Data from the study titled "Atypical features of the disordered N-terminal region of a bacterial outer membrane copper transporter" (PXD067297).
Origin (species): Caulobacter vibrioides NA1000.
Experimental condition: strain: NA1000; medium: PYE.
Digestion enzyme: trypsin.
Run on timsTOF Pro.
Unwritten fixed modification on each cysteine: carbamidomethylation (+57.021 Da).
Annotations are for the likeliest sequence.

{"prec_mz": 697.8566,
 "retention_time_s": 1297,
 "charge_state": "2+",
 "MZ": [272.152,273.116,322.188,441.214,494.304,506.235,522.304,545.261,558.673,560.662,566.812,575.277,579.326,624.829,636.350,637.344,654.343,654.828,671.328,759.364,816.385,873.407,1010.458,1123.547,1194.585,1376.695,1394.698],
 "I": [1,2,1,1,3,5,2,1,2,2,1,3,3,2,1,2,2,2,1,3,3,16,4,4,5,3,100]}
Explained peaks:
  1394.698 prec
  873.407 y9
  1194.585 y12
  1123.547 y11
  1010.458 y10
  579.326 b6
  759.364 y7
  816.385 y8
  575.277 y5
  522.304 b5
  654.343 y13^2
  636.350 b7
  322.188 internal ALH
  566.812 b12^2
Best match: SLALHGGPSGVRDE
Confidence: secure, 99%
Competing matches: nothing close
Elemental formula: C58H95N19O21
Monoisotopic mass: 1393.6950 Da
Matched intensity: 85%
Backbone bonds with an ion: 9 of 13
From protein: Death on curing toxin protein doc (doc, A0A0H3CDD2)
Residues: 22-35
Organism: Caulobacter vibrioides
Observed mass: 1393.699 Da
Residues whose order the peaks leave open: P8-S9, G10-R12, D13-E14